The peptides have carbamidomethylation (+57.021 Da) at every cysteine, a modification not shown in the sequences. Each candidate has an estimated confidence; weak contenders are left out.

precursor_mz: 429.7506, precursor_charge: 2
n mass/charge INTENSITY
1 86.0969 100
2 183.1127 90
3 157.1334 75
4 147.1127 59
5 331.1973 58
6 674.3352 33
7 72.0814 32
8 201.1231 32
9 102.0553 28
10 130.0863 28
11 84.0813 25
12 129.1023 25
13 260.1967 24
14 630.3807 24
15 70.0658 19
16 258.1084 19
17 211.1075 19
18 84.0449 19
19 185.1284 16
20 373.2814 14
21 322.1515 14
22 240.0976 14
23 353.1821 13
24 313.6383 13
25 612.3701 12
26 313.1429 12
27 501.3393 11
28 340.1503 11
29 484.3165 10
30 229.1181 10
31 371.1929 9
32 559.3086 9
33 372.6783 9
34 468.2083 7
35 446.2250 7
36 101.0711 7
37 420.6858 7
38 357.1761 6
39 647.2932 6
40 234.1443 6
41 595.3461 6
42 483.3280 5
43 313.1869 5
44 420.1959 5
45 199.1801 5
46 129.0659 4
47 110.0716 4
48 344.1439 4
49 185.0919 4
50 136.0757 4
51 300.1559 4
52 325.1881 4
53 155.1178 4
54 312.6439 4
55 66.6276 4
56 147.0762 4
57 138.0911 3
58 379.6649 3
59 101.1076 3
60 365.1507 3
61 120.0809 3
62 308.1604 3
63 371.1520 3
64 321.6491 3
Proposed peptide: EVEQLIK
Confidence in the match: very high, 99%
Other possibilities: none in contention
Modifications: none
Monoisotopic mass: 857.4858 Da
Mass error: +0.9 ppm
Matched intensity: 55%
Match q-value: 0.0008
From protein: Proteasome subunit alpha type-4 (Psma4, Q9R1P0)
Organism: Mus musculus
Neutral mass: 857.487 Da
Fragment matches: 147.1127 y1 +K, 260.1967 y2 +I, 373.2814 y3 +L, 501.3393 y4 +Q, 630.3807 y5 +E, 229.1181 b2 +EV, 129.1023 y1-H2O, 130.0863 y1-NH3, 483.3280 y4-H2O, 484.3165 y4-NH3, 612.3701 y5-H2O, 211.1075 b2-H2O, 340.1503 b3-H2O, 468.2083 b4-H2O, 102.0553 a1, 201.1231 a2, 240.0976 int(EQ-H2O), 258.1084 int(EQ), 353.1821 int(EQL-H2O), 357.1761 int(VEQ), 371.1929 int(EQL), 72.0814 V immonium, 84.0449 E-H2O immonium, 84.0813 K-NH3 immonium, 86.0969 L/I immonium, 101.0711 Q immonium, 101.1076 K immonium
Apparently also in the isolation window: ALDLDPSK [z=2] - 185.1284 b2, 234.1443 y2, 300.1559 b3, 331.1973 y3, 446.2250 y4, 559.3086 y5, 674.3352 y6

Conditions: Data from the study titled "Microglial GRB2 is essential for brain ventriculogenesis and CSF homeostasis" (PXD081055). Species of origin: Mus musculus. Sample details: material: whole brain; genotype: wild type (Grb2 fl/fl control). enzyme=trypsin. Run on Q Exactive Plus, fragmented with HCD.